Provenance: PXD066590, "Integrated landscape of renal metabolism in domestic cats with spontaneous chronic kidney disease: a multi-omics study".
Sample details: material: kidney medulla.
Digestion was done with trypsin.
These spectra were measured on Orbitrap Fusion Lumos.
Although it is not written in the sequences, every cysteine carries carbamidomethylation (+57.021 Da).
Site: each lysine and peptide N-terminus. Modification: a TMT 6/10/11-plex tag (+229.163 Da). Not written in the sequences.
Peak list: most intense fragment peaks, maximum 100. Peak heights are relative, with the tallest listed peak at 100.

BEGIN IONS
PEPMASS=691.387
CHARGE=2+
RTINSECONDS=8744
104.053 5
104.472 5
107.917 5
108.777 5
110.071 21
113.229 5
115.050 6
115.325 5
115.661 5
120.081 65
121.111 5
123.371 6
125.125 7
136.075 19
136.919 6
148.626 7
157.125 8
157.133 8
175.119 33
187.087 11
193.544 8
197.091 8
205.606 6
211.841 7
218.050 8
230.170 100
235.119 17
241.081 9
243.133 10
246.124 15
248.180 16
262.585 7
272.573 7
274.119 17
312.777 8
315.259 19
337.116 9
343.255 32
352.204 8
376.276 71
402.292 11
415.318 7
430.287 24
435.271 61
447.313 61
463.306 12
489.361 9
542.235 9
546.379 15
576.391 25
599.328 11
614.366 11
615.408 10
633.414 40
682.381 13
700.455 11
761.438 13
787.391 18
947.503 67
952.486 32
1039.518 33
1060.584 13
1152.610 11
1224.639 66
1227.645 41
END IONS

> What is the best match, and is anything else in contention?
{"LSPSFADLFR": "secure"}

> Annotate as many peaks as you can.
y(1) 175.119
y(3) 435.271
y(8) 952.486
y(9) 1039.518
b(1) 343.255
b(2) 430.287
b(4) 614.366
b(5) 761.438
b(7) 947.503
b(8) 1060.584
a(1) 315.259
a(2) 402.292
parent-H2O^2 682.381
Imm-F 120.081
tag ion 230.170

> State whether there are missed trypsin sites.
No missed cleavages.

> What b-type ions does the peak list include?
b1, b2, b4, b5, b7 and b8.